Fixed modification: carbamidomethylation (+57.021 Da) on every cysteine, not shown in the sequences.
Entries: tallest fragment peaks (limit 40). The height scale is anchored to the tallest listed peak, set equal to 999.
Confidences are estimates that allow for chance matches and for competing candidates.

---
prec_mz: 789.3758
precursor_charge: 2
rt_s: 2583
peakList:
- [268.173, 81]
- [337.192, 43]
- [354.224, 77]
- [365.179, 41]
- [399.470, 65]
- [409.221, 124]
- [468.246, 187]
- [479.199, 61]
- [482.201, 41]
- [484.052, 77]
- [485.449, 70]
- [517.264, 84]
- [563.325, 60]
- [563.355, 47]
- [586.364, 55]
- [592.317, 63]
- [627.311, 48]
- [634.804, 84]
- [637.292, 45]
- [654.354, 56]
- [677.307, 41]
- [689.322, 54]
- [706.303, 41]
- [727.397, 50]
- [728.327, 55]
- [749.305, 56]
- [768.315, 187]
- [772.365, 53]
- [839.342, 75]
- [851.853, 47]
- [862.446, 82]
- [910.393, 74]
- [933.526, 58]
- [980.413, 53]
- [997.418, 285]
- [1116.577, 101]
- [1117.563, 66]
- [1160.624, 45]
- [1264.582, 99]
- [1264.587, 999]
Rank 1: EALPGLSAAEDDYAR, 99%
Modifications: none
Molecular formula: C67H104N18O26
Precursor mass error: +0.1 ppm
Matched intensity: 28%
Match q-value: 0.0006
From protein: Uncharacterized protein (CHLRE_01g017650v5, A0A2K3E5X9)
Location: 57-71
Taxon: Chlamydomonas reinhardtii
Residues whose order the peaks leave open: E1-L3, P4-G5, E10-D12, Y13-R15
Annotation: y3 = 409.221, b5 = 468.246, b6-H2O = 563.325, y6 = 768.315, y7 = 839.342, y8 = 910.393, y9 = 997.418, y12 = 1264.582

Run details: Sampled organism(s): Chlamydomonas reinhardtii. Conditions of this sample: material: purified mitochondria; extract: immunoprecipitation eluate. Digestion was done with trypsin. Instrument of acquisition: Q Exactive.